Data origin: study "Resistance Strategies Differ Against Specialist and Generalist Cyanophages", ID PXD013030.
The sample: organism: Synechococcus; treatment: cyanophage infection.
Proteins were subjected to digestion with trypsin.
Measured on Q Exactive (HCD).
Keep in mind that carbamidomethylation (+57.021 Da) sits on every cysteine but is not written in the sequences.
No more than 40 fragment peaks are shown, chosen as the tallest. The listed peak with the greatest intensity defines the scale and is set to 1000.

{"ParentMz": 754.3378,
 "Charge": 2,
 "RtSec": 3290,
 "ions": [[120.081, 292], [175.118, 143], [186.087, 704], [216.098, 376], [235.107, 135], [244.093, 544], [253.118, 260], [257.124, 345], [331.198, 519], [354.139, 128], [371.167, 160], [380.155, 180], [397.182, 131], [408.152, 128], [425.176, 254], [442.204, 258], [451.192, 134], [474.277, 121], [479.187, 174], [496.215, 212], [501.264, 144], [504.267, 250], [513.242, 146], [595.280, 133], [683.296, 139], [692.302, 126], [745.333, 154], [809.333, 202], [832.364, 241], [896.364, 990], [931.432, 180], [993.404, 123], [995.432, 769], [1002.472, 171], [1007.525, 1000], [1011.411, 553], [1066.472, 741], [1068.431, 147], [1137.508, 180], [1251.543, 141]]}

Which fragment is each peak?
331.198 is y3 +PSK | 809.333 is y7 | 896.364 is y8 +S | 995.432 is y9 +V | 1066.472 is y10 +A | 1137.508 is y11 +A | 1251.543 is y12 +N | 186.087 is b2 +AN | 257.124 is b3 +A | 371.167 is b4 +N | 442.204 is b5 +A | 513.242 is b6 +A | 832.364 is y8-CH4SO | 931.432 is y9-CH4SO | 1002.472 is y10-CH4SO | 354.139 is b4-NH3 | 425.176 is b5-NH3 | 496.215 is b6-NH3 | 595.280 is b7-NH3 | 745.333 is p-H2O^2

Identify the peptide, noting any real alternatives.
ANANAAVSSM[Oxidation]EDPSK
Reliability: very high, 99%

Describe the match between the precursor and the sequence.
Error in ppm: -0.7 (calculated m/z 754.3383).

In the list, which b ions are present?
b2, b3, b4, b5 and b6.

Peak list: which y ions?
y3, y7, y8, y9, y10, y11 and y12.

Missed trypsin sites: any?
No site was missed.